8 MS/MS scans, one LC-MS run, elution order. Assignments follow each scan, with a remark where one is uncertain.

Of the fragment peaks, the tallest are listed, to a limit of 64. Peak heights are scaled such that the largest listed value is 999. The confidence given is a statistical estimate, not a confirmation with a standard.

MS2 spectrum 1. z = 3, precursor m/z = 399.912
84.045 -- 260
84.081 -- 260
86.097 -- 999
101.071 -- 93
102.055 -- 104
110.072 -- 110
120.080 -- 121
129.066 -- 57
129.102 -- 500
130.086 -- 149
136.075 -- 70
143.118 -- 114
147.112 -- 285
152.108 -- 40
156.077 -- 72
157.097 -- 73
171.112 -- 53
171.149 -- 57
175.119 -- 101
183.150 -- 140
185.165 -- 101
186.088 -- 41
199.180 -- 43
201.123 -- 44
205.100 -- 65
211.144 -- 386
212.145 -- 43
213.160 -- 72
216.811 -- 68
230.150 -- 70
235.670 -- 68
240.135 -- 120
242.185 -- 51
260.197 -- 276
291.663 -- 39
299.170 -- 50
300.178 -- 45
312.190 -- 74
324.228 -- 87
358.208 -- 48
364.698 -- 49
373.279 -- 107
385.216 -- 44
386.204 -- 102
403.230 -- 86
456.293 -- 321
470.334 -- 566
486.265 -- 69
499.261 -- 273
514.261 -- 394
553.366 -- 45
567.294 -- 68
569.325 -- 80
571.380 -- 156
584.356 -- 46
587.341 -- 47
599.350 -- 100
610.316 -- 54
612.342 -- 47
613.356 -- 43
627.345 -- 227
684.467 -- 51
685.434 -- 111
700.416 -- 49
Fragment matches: Imm-E-H2O (84.045) | Imm-K-NH3 (84.081) | Imm-L/I (86.097) | Imm-Q (101.071) | Imm-E (102.055) | y1-H2O (129.102) | y1-NH3 (130.086) | y1 (147.112) | a2 (185.165) | b2 (213.160) | y4²⁺ (235.670) | y2-H2O (242.185) | y2 (260.197) | internal PII (324.228) | y3 (373.279) | internal GSLQ (386.204) | y4 (470.334) | b5 (486.265) | b6 (599.350)
Peptide candidates: {"VIEGSLQPIIK selected as M+1": "85%"}

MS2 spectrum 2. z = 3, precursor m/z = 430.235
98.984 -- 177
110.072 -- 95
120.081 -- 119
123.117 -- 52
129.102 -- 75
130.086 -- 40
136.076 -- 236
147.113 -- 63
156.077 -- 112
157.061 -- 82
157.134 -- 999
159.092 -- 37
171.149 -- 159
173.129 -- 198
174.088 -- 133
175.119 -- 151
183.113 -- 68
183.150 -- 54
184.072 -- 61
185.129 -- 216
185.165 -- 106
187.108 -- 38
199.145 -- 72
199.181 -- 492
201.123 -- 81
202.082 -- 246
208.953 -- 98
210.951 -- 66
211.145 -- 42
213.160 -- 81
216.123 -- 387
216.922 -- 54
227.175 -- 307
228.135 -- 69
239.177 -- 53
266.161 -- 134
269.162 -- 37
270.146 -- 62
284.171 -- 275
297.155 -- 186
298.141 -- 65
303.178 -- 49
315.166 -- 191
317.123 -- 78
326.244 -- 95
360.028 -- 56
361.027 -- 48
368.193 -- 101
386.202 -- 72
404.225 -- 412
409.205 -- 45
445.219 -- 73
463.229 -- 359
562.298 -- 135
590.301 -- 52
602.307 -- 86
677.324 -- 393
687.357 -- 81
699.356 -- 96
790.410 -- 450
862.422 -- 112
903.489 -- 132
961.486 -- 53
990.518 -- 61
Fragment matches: -
Peptide candidates: no confident match

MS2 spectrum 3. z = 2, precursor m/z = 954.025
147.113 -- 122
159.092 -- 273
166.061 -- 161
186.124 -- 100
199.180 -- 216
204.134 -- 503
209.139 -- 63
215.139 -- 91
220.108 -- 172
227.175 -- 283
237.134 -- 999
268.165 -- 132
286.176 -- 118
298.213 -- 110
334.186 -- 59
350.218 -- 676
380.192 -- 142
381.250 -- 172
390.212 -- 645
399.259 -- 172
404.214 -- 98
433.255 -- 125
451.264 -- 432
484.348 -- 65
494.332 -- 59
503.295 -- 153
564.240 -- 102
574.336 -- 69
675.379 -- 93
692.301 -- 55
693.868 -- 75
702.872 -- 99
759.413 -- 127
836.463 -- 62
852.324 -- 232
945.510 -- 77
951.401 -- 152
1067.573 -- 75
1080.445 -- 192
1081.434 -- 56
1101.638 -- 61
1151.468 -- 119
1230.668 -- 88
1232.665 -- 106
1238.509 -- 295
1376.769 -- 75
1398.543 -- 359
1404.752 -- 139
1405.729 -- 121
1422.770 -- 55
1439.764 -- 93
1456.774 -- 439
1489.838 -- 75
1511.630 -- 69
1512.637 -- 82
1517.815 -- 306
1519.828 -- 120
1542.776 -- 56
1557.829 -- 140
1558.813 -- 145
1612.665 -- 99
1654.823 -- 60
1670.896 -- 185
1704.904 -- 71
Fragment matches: y1 (147.113) | Imm-W (159.092) | y2-H2O (186.124) | y2 (204.134) | a2 (209.139) | internal LT (215.139) | b2 (237.134) | b3 (350.218) | y3 (390.212) | b4-H2O (433.255) | b4 (451.264) | y4 (503.295) | y5 (574.336) | b13-H2O²⁺ (693.868) | b13²⁺ (702.872) | b14²⁺ (759.413) | parent-NH3²⁺ (945.510) | y10 (1101.638) | y11 (1230.668) | b13 (1404.752) | y13-NH3 (1439.764) | y13 (1456.774) | a14 (1489.838) | b14 (1517.815) | y14 (1557.829) | y15 (1670.896)
Peptide candidates: {"VHLTPEEK(+14.02)TAVNALWGK": "70%", "VHLTPEE(+14.02)KTAVNALWGK": "15%"}
Same sequence; the site is what is uncertain.

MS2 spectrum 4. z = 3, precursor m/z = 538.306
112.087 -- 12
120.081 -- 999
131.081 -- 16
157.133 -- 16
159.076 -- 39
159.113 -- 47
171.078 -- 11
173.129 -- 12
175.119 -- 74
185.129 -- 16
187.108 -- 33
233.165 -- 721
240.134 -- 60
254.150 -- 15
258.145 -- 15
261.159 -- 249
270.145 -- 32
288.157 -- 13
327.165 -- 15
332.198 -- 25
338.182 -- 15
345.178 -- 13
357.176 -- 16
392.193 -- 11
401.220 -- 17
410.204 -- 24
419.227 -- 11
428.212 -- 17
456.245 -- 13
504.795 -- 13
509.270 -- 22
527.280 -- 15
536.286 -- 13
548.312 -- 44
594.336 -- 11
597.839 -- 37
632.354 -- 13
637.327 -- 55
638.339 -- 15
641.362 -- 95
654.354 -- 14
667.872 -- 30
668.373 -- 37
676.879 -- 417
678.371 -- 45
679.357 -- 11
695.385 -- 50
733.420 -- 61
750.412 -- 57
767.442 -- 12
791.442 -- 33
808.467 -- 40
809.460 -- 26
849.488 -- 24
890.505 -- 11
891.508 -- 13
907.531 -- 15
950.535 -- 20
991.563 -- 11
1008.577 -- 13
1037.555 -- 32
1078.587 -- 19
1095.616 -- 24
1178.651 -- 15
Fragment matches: -
Peptide candidates: no confident match

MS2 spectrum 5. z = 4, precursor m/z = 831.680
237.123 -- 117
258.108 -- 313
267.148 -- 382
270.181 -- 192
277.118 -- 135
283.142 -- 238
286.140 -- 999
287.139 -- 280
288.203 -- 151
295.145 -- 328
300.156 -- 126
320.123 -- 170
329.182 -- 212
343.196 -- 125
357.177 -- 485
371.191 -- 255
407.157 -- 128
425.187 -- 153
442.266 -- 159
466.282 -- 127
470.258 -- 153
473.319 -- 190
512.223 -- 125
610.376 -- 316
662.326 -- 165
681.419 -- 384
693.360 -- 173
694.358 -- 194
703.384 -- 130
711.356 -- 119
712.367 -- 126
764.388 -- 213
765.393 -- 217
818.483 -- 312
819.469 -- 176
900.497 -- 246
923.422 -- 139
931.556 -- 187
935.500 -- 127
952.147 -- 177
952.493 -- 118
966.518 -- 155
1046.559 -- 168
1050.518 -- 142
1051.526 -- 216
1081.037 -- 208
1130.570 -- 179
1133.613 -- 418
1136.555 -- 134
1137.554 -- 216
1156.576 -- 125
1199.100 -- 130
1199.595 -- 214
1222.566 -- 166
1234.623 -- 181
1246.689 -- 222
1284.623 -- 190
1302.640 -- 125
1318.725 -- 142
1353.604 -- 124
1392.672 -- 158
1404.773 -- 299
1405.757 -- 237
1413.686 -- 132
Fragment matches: internal ADA (258.108) | internal PNA (283.142) | b3 (286.140) | y2 (288.203) | internal DAL (300.156) | a4 (329.182) | internal ALSA (343.196) | b4 (357.177) | internal ADAL (371.191) | a5 (442.266) | b5 (470.258) | y12²⁺ (703.384) | y6 (819.469) | y26³⁺ (952.147) | y17²⁺ (966.518) | b30³⁺ (1050.518) | y21²⁺ (1199.595) | y11 (1318.725) | b14 (1392.672) | y12 (1405.757)
Peptide candidates: {"VADALTNAVAHVDDMPNALSALSDLHAHK(+58.01)LR": "35%"}

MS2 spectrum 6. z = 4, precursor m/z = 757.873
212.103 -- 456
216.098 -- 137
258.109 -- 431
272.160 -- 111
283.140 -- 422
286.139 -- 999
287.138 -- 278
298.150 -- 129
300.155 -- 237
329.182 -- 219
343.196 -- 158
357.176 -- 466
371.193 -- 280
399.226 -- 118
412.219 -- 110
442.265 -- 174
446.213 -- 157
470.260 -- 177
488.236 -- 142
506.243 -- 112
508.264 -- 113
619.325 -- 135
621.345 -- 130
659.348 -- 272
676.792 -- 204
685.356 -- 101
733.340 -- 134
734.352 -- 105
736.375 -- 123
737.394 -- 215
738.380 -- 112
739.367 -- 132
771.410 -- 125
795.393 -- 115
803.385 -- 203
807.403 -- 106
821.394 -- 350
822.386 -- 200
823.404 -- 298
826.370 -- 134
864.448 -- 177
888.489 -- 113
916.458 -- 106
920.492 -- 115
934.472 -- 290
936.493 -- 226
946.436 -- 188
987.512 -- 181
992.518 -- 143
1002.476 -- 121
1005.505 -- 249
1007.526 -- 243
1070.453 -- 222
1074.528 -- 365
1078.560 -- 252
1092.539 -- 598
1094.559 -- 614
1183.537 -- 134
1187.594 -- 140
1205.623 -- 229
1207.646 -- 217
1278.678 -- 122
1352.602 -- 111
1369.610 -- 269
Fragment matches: internal ADA (258.109) | internal ALS (272.160) | y2-NH3 (283.140) | b3 (286.139) | internal DAL (300.155) | a4 (329.182) | internal ALSA (343.196) | b4 (357.176) | internal ADAL (371.193) | a5 (442.265) | b5 (470.260) | y4 (508.264) | y5 (621.345) | b7 (685.356) | y6 (736.375) | b8-H2O (738.380) | b8-NH3 (739.367) | y7 (823.404) | y8 (936.493) | b20-H2O²⁺ (1002.476) | y9 (1007.526) | y10 (1094.559) | y11 (1207.646) | y12 (1278.678)
Peptide candidates: {"VADALTNAVAHVDDM(+15.99)PNALSALSDLHAH(+15.99)K": "20%", "VADALTNAVAHVDDM(+15.99)PNALSALSDLH(+15.99)AHK": "15%"}
Same sequence; the site is what is uncertain.

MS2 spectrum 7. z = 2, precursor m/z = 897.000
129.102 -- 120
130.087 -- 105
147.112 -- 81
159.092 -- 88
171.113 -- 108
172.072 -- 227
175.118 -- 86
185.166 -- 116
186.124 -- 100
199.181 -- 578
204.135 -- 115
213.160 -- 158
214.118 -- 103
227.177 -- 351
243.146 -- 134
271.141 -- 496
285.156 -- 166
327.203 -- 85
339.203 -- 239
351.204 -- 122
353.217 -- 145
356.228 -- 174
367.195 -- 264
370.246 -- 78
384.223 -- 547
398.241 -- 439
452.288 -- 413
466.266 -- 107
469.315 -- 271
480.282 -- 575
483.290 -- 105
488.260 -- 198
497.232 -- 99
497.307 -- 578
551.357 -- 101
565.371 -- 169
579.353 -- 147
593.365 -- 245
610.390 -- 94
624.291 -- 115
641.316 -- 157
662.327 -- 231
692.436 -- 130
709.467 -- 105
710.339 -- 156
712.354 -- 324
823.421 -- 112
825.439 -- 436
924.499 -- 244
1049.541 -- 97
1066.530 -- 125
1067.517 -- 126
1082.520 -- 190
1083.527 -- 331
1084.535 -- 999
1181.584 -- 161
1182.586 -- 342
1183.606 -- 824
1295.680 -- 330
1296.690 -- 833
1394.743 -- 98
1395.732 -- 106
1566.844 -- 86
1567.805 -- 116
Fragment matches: y1-H2O (129.102) | y1-NH3 (130.087) | y1 (147.112) | internal LG (171.113) | internal GN (172.072) | internal VL-CO (185.166) | y2-H2O (186.124) | a2 (199.181) | y2 (204.135) | internal VL (213.160) | internal NV (214.118) | b2 (227.177) | internal GNV (271.141) | internal LGN (285.156) | internal NVL (327.203) | y3 (351.204) | a4 (370.246) | internal LGNV (384.223) | b4 (398.241) | a5 (469.315) | b5-NH3 (480.282) | y4 (488.260) | b5 (497.307) | b6-NH3 (593.365) | b6 (610.390) | y5-NH3 (624.291) | y5 (641.316) | b7-NH3 (692.436) | b7 (709.467) | y6 (712.354) | y7 (825.439) | y8 (924.499) | y9-NH3 (1067.517) | y9 (1084.535) | y10 (1183.606) | y11 (1296.690) | y12 (1395.732) | y14 (1566.844)
Peptide candidates: {"LLGNVLVC(+57.02)VLAH(+15.99)HFGK": "90%"}

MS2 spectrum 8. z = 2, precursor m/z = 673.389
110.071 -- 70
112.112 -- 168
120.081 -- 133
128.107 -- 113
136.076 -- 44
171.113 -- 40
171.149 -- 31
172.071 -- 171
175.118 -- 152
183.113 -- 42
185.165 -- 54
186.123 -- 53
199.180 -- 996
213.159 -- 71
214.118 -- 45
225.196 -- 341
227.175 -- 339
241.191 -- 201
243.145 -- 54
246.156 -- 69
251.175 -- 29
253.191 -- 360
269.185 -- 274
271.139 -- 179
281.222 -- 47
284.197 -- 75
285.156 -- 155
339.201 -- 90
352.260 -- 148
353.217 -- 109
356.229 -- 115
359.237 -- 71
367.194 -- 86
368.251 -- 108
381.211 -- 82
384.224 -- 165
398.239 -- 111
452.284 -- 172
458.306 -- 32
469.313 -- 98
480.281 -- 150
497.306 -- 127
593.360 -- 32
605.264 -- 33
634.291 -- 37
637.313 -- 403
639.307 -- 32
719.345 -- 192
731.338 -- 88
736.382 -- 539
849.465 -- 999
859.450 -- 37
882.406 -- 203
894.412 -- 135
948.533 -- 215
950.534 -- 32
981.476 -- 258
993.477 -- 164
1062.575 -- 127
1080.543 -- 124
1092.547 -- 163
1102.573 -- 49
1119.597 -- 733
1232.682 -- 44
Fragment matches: -
Peptide candidates: none found

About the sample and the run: Organism: Homo sapiens. The sample: material: wound fluid; clinical group: fingertip amputation wound; treatment: silicone finger cap. Protease used: trypsin. Run on Q Exactive HF.